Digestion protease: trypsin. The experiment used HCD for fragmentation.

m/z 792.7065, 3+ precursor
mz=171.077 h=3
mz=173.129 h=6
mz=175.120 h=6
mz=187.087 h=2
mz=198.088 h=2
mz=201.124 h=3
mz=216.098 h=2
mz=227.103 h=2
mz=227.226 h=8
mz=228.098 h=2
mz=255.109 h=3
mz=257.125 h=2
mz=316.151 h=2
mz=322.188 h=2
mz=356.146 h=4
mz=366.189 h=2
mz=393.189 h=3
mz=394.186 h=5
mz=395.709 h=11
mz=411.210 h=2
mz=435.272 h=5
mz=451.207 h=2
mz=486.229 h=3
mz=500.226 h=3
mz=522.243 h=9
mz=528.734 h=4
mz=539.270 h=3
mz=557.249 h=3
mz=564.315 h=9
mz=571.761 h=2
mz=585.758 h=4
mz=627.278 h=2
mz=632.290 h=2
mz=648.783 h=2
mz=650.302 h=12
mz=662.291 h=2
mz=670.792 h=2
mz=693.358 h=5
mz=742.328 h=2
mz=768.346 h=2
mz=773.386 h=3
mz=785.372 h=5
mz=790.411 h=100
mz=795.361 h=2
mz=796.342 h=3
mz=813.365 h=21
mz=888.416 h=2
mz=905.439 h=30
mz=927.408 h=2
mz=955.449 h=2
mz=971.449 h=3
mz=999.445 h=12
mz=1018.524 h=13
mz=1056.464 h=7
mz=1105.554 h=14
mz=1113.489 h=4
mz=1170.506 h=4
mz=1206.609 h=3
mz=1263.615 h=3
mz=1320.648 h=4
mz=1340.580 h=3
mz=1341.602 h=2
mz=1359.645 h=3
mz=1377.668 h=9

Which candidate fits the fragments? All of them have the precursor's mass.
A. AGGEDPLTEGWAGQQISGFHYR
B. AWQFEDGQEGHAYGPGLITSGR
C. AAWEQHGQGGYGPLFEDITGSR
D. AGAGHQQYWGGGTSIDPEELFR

D - AGAGHQQYWGGGTSIDPEELFR.

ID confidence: 99%
Assigned peaks:
y1	175.120
y2	322.188
y3	435.272
y4	564.315
y5	693.358
y6	790.411
y6^2	395.709
y7	905.439
y8	1018.524
y9	1105.554
y10	1206.609
y11	1263.615
y12	1320.648
y13	1377.668
b4	257.125
b5	394.186
b6	522.243
b7	650.302
b8	813.365
b9	999.445
b9^2	500.226
b10	1056.464
b10^2	528.734
b11	1113.489
b11^2	557.249
b12	1170.506
b12^2	585.758
y6-17	773.386
y7-17	888.416
y13-18	1359.645
b7-18	632.290
b8-18	795.361
b8-17	796.342
b13-18^2	627.278
b14-18	1340.580
b14-18^2	670.792
a5	366.189
a8	785.372
a9	971.449
int(SI-28)	173.129
int(GGT-18)	198.088
int(SI)	201.124
int(GGT)	216.098
int(PE)	227.103
int(SID)	316.151
int(PEE)	356.146
int(GHQQ)	451.207